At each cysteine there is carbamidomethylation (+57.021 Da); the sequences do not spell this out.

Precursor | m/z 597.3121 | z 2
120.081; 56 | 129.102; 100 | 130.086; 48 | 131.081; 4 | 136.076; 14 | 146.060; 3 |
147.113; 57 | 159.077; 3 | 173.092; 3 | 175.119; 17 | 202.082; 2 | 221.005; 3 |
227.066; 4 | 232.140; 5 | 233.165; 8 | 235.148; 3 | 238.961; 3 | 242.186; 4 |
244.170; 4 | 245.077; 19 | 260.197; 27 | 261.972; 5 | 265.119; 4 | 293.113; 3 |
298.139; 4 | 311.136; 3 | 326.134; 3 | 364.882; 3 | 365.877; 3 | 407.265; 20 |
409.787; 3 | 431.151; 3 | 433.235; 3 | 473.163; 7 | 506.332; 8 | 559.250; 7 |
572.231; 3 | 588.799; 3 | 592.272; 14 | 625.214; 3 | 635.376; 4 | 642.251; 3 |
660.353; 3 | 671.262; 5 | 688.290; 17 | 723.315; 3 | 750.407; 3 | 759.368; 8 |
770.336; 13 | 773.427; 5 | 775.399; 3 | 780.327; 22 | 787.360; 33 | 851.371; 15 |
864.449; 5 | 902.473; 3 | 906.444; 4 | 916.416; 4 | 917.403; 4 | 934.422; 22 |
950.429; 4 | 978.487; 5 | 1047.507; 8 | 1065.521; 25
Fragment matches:
- 129.10: y1-H2O
- 147.11: y1
- 120.08: imm. F
- 130.09: y1-NH3
- 787.36: b7
- 260.20: y2
- 1065.52: y9
- 934.42: b8
- 407.27: y3
- 245.08: internal DE
- 688.29: b6
- 770.34: b7-NH3
- 1047.51: b9
- 759.37: a7
- 506.33: y4
- 559.25: b5
- 473.16: internal NNDE
- 978.49: y8
- 671.26: b6-NH3
- 864.45: y7
- 635.38: y5
- 227.07: internal DE-H2O
- 917.40: b8-NH3
- 242.19: y2-H2O
- 916.42: b8-H2O
- 750.41: y6
- 431.15: internal SNND
- 588.80: prec-NH3++
- 202.08: internal SN
Putative peptide: KSNNDEVFIK (0.99)
Modified residues: none
Chemical formula: C52H84N14O18
Monoisotopic mass: 1192.6088 Da
Error: +0.7 ppm
Cleavages seen: 9 of 9
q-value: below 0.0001
Observed mass: 1192.610 Da
Stretches of unproven order: none

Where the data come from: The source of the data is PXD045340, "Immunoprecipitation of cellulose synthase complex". Sample: Arabidopsis thaliana. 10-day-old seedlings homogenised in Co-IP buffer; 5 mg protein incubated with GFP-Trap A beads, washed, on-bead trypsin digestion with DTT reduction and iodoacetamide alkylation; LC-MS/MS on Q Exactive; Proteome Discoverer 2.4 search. The sample: material: seedlings; genotype: expressing LTi6b-GFP; treatment: control bait LTi6b-GFP; time: 10 days old; extract: GFP-Trap immunoprecipitation, on-bead trypsin digest. The sample was digested using trypsin. These are HCD spectra acquired on Q Exactive.